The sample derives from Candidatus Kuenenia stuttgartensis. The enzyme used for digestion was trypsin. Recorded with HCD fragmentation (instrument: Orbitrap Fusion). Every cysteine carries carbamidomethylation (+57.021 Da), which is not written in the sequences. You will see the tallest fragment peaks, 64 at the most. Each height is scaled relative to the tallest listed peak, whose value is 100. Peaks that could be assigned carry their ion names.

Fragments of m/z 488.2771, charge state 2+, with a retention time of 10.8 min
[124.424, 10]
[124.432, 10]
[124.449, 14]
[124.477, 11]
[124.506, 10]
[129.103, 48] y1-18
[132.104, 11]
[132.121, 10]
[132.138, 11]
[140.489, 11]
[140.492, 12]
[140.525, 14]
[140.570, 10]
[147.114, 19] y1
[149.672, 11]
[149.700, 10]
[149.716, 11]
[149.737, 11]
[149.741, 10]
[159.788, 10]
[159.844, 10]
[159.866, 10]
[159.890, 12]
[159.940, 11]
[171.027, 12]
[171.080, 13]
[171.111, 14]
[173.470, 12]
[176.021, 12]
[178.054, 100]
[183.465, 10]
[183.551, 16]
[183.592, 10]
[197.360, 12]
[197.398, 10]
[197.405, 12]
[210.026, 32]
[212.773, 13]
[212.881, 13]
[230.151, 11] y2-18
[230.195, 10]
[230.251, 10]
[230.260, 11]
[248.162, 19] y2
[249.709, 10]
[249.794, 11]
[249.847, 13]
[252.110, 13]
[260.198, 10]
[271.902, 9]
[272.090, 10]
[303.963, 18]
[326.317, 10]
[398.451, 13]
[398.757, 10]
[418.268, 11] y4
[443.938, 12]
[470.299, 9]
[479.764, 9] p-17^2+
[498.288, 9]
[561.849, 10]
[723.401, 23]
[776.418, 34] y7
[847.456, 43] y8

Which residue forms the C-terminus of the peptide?
K, lysine.

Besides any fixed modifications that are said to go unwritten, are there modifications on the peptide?
Negative.

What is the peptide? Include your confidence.
KATQEGITK
Estimated probability: 99%